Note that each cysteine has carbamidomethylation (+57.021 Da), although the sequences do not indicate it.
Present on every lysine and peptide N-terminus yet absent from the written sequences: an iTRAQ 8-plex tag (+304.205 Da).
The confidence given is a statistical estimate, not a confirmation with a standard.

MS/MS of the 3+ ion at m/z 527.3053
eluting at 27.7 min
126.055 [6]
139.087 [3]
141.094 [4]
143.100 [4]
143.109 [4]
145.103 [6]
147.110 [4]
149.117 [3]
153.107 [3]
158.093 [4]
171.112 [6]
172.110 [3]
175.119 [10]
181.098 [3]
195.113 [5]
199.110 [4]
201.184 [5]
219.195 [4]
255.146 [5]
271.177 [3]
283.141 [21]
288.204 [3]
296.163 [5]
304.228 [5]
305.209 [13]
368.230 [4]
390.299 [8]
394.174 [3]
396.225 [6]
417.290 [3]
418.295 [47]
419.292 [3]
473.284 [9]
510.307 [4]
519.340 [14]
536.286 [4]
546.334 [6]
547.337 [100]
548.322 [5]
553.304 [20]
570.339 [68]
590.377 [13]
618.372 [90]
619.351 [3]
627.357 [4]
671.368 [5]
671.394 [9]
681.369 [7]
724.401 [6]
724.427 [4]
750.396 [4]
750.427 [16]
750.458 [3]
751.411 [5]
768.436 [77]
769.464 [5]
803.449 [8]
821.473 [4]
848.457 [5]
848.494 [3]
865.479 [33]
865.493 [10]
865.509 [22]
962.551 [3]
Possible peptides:
1) LEAPPPTPGQLR: 0.99
Modified residues: only the fixed ones; Elemental formula: C64[13C]7H118N19[15N]O20; Monoisotopic mass: 1578.9036 Da; Precursor error: -6.1 ppm; Cleavages seen: 10 of 11; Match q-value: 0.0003; Taxon: Felis catus; Order not fixed by the main ion series: G9-Q10
Interpreted peaks: 175.12 (y1) | 288.20 (y2) | 473.28 (y4) | 570.34 (y5) | 671.39 (y6) | 768.44 (y7) | 865.49 (y8) | 962.55 (y9) | 418.30 (b1) | 547.34 (b2) | 618.37 (b3) | 158.09 (y1-NH3) | 271.18 (y2-NH3) | 553.30 (y5-NH3) | 750.43 (y7-H2O) | 751.41 (y7-NH3) | 848.46 (y8-NH3) | 390.30 (a1) | 519.34 (a2) | 590.38 (a3) | 171.11 (int(PT-CO)) | 181.10 (int(PT-H2O)) | 195.11 (int(PP)) | 199.11 (int(PT)) | 283.14 (int(PGQ)) | 296.16 (int(PPT)) | 396.23 (int(PGQL))

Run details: Source organism: Felis catus. Sample details: time: 7 days post-infection. Cleavage enzyme: trypsin. Which instrument? TripleTOF 5600.